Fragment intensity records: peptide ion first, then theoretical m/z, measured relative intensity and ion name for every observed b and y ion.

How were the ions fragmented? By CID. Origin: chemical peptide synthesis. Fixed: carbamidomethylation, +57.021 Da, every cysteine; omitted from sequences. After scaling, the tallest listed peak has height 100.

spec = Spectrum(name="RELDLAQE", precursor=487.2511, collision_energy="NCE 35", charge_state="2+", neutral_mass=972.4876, moz=[148.060,276.119,286.151,314.177,347.156,349.695,399.235,413.725,460.240,514.262,575.267,627.346,698.383,826.442], intensity=[19,32,2,2,15,47,9,43,6,10,3,63,87,100], ion=["y1+","y2+","b2+","b5++","y3+","b6++","b3+","b7++","y4+","b4+","y5+","b5+","b6+","b7+"])

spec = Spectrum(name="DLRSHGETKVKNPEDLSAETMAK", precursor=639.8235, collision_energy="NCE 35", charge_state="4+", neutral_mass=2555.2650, moz=[218.150,229.118,305.159,325.663,333.670,342.177,349.190,385.219,398.191,417.898,425.721,448.715,450.238,455.913,472.251,483.234,488.264,511.592,512.762,531.278,547.755,554.291,562.296,569.620,579.281,587.973,596.282,607.315,609.310,626.344,630.987,650.318,660.004,666.332,683.365,695.681,703.019,717.351,724.692,736.701,737.350,766.885,776.725,780.381,795.374,796.413,804.060,814.420,830.932,850.434,853.926,881.456,896.422,910.469,945.977,965.461,974.488,1054.024,1094.503,1123.585,1191.556,1305.599], intensity=[5,2,5,2,5,5,3,3,19,3,7,10,29,5,5,8,2,5,14,76,7,14,12,78,24,39,44,86,19,22,29,25,14,7,14,10,19,8,10,10,100,24,8,19,24,24,47,3,10,39,14,19,7,5,3,39,7,3,2,2,5,2], ion=["y2+","b2+","b5++","y6++","b6++","b9+++","y3+","b3+","b7++","b11+++","y8++","b8++","y4+","b12+++","b4+","y9++","b13+++","y14+++","b9++","b14+++","y10++","y15+++","b10++","b15+++","y5+","y16+++","y11++","b16+++","b5+","b11++","y17+++","y6+","b18+++","b6+","b12++","y19+++","b19+++","y13++","y20+++","b20+++","y7+","y14++","y21+++","b21+++","b7+","b14++","b22+++","y22+++","y15++","y8+","b15++","y16++","b8+","b16++","y17++","y9+","y18++","b19++","y10+","b10+","y11+","y12+"])

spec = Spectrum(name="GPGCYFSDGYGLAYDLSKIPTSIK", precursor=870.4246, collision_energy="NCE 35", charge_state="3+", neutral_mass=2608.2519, moz=[329.710,347.229,372.134,437.274,448.277,493.816,535.197,545.329,551.329,632.861,658.413,668.380,682.265,724.922,753.432,769.297,786.508,834.964,863.475,873.540,884.324,920.988,941.346,964.504,976.430,986.624,1032.972,1038.038,1081.499,1101.651,1104.409,1119.570,1132.022,1161.431,1175.538,1199.585,1228.096,1232.080,1264.715,1274.515,1276.623,1335.752,1345.552,1505.857,1508.615,1623.642], intensity=[1,3,7,2,2,4,9,34,4,5,17,10,18,5,19,9,15,13,1,3,5,12,3,74,3,13,7,100,4,14,6,80,3,8,5,15,31,2,9,4,2,7,3,2,2,4], ion=["y6++","y3+","b4+","y8++","y4+","y9++","b5+","y5+","y10++","y11++","y6+","y12++","b6+","y13++","y14++","b7+","y7+","y15++","y16++","y8+","b8+","y17++","b9+","y18++","b18++","y9+","b19++","y19++","b20++","y10+","b10+","y20++","b21++","b11+","b22++","y21++","y22++","b23++","y11+","b12+","y23++","y12+","b13+","y14+","b14+","b15+"])

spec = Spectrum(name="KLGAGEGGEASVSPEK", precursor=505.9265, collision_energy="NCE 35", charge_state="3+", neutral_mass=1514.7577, moz=[147.113,187.108,214.137,230.624,242.186,276.155,280.158,299.208,307.169,323.674,335.680,359.193,370.245,373.208,400.201,423.714,427.266,435.719,452.225,460.240,479.235,480.735,528.770,545.257,556.309,559.309,572.286,573.767,609.286,613.330,620.812,637.797,646.341,670.352,685.333,694.339,717.378,799.394,846.420,870.432,957.464,1056.532], intensity=[2,9,1,6,4,4,6,4,2,11,2,30,12,25,27,6,21,65,7,100,42,21,35,7,17,47,20,19,46,14,8,6,74,8,23,7,22,24,2,9,3,1], ion=["y1+","y3++","b5++","y4++","b2+","y2+","y5++","b3+","b7++","y6++","b8++","y7++","b4+","y3+","b9++","y8++","b5+","b10++","y9++","y4+","b11++","y10++","b12++","y11++","b6+","y5+","b13++","y12++","y13++","b7+","b14++","y14++","y6+","b8+","b15++","y15++","y7+","b9+","y8+","b10+","b11+","b12+"])

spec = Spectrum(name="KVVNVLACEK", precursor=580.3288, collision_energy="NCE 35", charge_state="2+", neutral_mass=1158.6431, moz=[276.155,310.657,327.239,436.186,441.282,466.747,507.223,516.281,540.350,620.307,653.434,719.376,724.472,884.502,1013.545,1031.555], intensity=[3,1,3,18,66,1,41,2,30,51,25,100,12,6,7,2], ion=["y2+","y5++","b3+","y3+","b4+","y8++","y4+","y9++","b5+","y5+","b6+","y6+","b7+","b8+","b9+","y9+"])

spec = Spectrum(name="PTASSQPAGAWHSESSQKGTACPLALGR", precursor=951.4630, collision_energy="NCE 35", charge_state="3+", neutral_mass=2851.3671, moz=[357.177,572.267,626.398,704.318,723.380,786.429,787.901,797.379,831.417,855.379,857.466,868.416,899.947,919.427,958.514,992.987,998.461,1015.535,1028.505,1033.980,1054.495,1057.016,1092.534,1113.995,1141.061,1143.630,1191.554,1205.090,1248.606,1254.582,1271.689,1278.586,1292.122,1311.124,1327.641,1378.164,1407.629,1445.753], intensity=[2,7,5,1,4,4,2,3,5,4,4,3,8,10,2,8,2,13,3,1,1,9,4,2,100,8,2,4,10,1,2,1,9,3,8,2,2,1], ion=["b4+","b6+","y6+","b14++","y14++","y7+","y15++","b9+","y16++","b17++","y8+","b10+","y17++","b18++","y9+","y18++","b20++","y10+","y19++","b21++","b11+","y20++","y21++","b22++","y22++","y11+","b12+","y23++","y24++","b25++","y12+","b13+","y25++","b26++","y26++","y27++","b14+","y14+"])

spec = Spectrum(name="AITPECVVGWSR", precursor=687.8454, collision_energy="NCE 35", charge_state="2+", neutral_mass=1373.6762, moz=[262.151,286.176,448.230,496.735,505.252,545.261,595.785,604.320,652.327,672.302,703.389,771.371,863.419,870.439,927.460,992.462,1089.515,1113.540,1190.562,1200.572], intensity=[5,7,3,2,13,100,95,6,4,2,2,4,5,8,3,2,38,9,9,2], ion=["y2+","b3+","y3+","y8++","y4+","y9++","y10++","y5+","y11++","b6+","y6+","b7+","y7+","b8+","b9+","y8+","y9+","b10+","y10+","b11+"])

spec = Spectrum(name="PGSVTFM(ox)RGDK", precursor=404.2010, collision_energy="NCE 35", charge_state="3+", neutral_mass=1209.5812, moz=[147.113,155.081,242.114,341.182,385.187,435.711,442.230,485.245,528.761,532.745,557.271], intensity=[6,4,2,2,4,4,2,4,38,42,100], ion=["y1+","b2+","b3+","b4+","y6++","y7++","b5+","y8++","y9++","b10++","y10++"])

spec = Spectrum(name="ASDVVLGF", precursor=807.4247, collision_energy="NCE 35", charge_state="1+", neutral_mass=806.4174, moz=[274.103,373.172,435.260,472.240,534.329,585.324,642.346,649.356], intensity=[2,10,9,47,1,100,72,1], ion=["b3+","b4+","y4+","b5+","y5+","b6+","b7+","y6+"])

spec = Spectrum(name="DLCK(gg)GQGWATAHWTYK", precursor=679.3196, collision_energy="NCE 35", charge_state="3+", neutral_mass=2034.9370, moz=[229.118,310.176,344.658,367.685,389.149,403.203,411.224,437.198,453.727,489.246,530.237,565.756,582.285,597.303,610.796,616.280,631.287,651.798,688.308,703.336,720.328,734.362,805.399,813.368,816.367,824.405,863.891,873.388,904.420,906.447,945.423,977.484,1059.468,1130.505,1163.563,1220.585], intensity=[8,5,2,6,17,11,9,2,15,17,3,8,5,53,36,12,18,15,2,100,2,15,11,3,17,55,5,5,68,24,8,17,5,3,2,3], ion=["b2+","y2+","b5++","y5++","b3+","y6++","y3+","b7++","y7++","y8++","b8++","b9++","y9++","y4+","y10++","b10++","b4+","b11++","b5+","y12++","b12++","y5+","y6+","b13++","b6+","y13++","b14++","b7+","y14++","y7+","b15++","y8+","b8+","b9+","y9+","y10+"])

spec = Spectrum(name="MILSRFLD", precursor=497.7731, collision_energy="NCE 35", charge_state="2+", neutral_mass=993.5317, moz=[245.132,247.129,358.216,374.712,375.711,394.197,431.254,432.253,445.248,550.298,601.349,637.330,748.417,750.414,861.502,863.499], intensity=[37,3,8,5,9,3,38,11,3,4,4,22,14,100,8,7], ion=["b2+","y2+","b3+","b6++","y6++","y3+","b7++","y7++","b4+","y4+","b5+","y5+","b6+","y6+","b7+","y7+"])

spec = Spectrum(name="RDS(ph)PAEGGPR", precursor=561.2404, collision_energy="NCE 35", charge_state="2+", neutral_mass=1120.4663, moz=[175.119,272.172,293.651,304.115,329.193,342.177,368.637,386.215,397.147,425.676,439.134,474.185,483.190,515.257,536.186,586.294,607.224,683.347,736.266,850.309,947.362], intensity=[3,13,2,4,4,12,5,36,3,4,13,18,30,13,21,1,3,100,22,12,2], ion=["y1+","y2+","y6++","b5++","y3+","y7++","b6++","y4+","b7++","y8++","b3+","b9++","y9++","y5+","b4+","y6+","b5+","y7+","b6+","b8+","b9+"])

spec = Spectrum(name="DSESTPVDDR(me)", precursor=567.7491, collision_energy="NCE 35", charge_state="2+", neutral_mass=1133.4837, moz=[189.135,203.066,304.162,308.158,332.109,419.141,466.720,510.236,518.257,520.189,615.310,716.310,803.389,831.337,932.432,946.364], intensity=[2,2,5,1,7,13,7,2,1,25,100,22,34,4,2,1], ion=["y1+","b2+","y2+","y5++","b3+","b4+","y8++","y9++","y4+","b5+","y5+","b7+","y7+","b8+","y8+","b9+"])

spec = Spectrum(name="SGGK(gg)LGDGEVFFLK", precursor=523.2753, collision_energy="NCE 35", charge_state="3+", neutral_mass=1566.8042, moz=[202.082,204.136,260.197,277.670,279.156,307.666,327.205,365.180,391.726,393.691,407.265,420.237,444.220,458.212,477.750,506.261,507.746,554.334,557.304,562.803,581.280,614.326,653.402,654.815,683.872,711.357,712.383,729.353,740.893,782.445,786.374,839.466,915.417,954.493,1011.515,1014.485], intensity=[2,1,13,6,7,3,23,12,7,12,28,7,39,55,29,41,35,100,35,25,12,46,86,38,28,18,43,13,10,15,9,12,11,4,4,1], ion=["b3+","y3++","y2+","y4++","b5++","b6++","y5++","b7++","y6++","b8++","y3+","y7++","b4+","b9++","y8++","y9++","b10++","y4+","b5+","y10++","b11++","b6+","y5+","b12++","y11++","b13++","y12++","b7+","y13++","y6+","b8+","y7+","b9+","y8+","y9+","b10+"])